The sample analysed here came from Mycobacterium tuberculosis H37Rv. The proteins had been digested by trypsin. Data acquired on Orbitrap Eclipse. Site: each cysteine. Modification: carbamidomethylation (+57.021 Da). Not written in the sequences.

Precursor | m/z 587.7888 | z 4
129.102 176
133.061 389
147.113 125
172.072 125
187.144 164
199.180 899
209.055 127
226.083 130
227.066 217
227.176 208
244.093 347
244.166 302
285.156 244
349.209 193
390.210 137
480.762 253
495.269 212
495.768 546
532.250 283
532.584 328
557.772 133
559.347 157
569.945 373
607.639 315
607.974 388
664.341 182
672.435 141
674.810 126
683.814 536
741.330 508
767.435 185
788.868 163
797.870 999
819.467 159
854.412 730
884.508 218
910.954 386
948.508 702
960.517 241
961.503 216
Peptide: DQNGLLILDHDEHMRPDTTK
Probability correct: 0.99
Formula: C98H158N30O35S
Cleavages seen: 10 of 19
Protein match: Putative acyltransferase Rv0859 (fadA, O53871)
Organism: Mycobacterium tuberculosis
Explained peaks:
147.113,y1 +K
349.209,y3 +TT
557.772,y9++
683.814,y11++ +HD
741.330,y12++ +D
797.870,y13++ +L
532.250,y13+++
854.412,y14++ +I
569.945,y14+++
910.954,y15++ +L
607.639,y15+++
664.341,y17+++ +GL
244.093,b2 +DQ
129.102,y1-H2O
674.810,y11-H2O++
788.868,y13-H2O++
226.083,b2-H2O
227.066,b2-NH3
172.072,internal NG
199.180,internal LL-CO
227.176,internal LL
285.156,internal NGL
532.584,y13+++ iso1
607.974,y15+++ iso1